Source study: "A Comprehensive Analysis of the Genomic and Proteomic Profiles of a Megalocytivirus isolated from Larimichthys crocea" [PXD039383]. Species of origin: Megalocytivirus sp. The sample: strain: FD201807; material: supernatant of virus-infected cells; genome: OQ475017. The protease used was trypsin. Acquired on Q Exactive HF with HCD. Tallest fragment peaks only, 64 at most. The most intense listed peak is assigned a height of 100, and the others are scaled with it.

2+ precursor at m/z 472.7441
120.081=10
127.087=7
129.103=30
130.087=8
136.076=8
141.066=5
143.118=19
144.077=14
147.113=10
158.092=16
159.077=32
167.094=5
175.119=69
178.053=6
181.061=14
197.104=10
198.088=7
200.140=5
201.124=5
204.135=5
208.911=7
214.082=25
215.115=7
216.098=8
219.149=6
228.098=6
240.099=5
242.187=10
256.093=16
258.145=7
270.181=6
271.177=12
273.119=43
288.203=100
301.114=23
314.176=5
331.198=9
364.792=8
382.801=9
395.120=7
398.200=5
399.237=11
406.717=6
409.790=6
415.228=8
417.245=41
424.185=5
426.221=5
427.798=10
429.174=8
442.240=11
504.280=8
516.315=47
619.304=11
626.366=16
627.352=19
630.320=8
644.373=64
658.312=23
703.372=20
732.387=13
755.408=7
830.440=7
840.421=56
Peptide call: [Carbamidomethyl]-NEQVEIR (medium); alternatively NE[Carbamidomethyl]QVEIR (very low)
The site of the modification is ambiguous.
Protein match: Complement C3 (C3, Q2UVX4)
Position in protein: 841-847
Ions assigned for the first candidate: y2 = 288.203, y1 = 175.119, y5 = 644.373, y4 = 516.315, a2 = 273.119, y3 = 417.245, b2 = 301.114, y5-NH3 = 627.352, y5-H2O = 626.366, y1-NH3 = 158.092, a1 = 144.077, y2-NH3 = 271.177, y3-H2O = 399.237, b3 = 429.174, y6-H2O = 755.408, y5-NH3(2+) = 314.176